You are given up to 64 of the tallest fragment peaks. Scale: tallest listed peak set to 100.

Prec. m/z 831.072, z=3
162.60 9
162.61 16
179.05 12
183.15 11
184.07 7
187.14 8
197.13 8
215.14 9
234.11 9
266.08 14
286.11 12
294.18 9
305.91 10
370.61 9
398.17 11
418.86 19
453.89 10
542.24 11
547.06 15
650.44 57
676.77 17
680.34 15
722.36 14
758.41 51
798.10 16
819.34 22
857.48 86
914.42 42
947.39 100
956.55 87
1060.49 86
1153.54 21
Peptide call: NHFEQYGALTDC(cam)VVVQNQQLK
Confidence: high, 90%
Could also be: none
PTMs: carbamidomethylation on C12
Formula: C108H167N31O35S
Calculated mass: 2490.1962 Da
Protein: Heterogeneous nuclear ribonucleoprotein A0-like (LOC113114291, A0A6P6QX27)
Fragment matches:
ion	m/z
int(LT-CO)	187.14
int(LT-H2O)	197.13
int(LT)	215.14
y6	758.41
b6	819.34
y7	857.48
b8	947.39
y8	956.55
b9	1060.49

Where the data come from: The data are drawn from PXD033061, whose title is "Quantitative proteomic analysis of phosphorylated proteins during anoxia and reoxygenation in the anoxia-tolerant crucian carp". Species: Carassius carassius. The sample: material: brain; extract: phosphopeptides (TiO2 enrichment). Proteins were subjected to digestion with trypsin. Instrument | Q Exactive.